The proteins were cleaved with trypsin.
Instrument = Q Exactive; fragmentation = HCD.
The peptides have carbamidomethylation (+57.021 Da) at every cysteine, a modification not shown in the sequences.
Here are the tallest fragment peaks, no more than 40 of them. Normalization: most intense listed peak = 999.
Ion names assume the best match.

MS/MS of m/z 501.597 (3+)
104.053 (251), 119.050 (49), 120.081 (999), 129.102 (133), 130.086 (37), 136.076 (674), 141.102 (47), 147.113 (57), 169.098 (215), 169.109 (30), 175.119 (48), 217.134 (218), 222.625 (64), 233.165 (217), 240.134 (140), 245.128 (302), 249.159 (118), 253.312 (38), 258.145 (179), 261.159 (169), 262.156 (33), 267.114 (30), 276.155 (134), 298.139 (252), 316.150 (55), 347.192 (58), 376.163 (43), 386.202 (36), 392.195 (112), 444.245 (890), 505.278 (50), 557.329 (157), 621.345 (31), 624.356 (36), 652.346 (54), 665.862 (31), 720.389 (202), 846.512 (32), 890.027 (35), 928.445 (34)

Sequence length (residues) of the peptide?
12 residues.

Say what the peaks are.
imm M (104.05), imm F (120.08), y1-H2O (129.10), y1-NH3 (130.09), imm Y (136.08), internal PA-CO (141.10), y1 (147.11), internal PA (169.10), internal FP-CO (217.13), y4++ (222.63), a2 (233.17), internal FP (245.13), y2-H2O (258.15), b2 (261.16), y2 (276.16), internal PAE (298.14), y3 (347.19), internal FPF (392.20), y4 (444.25), b4 (505.28), y5 (557.33), a5 (624.36), b5 (652.35), y6 (720.39), b7-H2O (928.45)

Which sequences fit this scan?
- FIFPFMYLPAEK [0.99]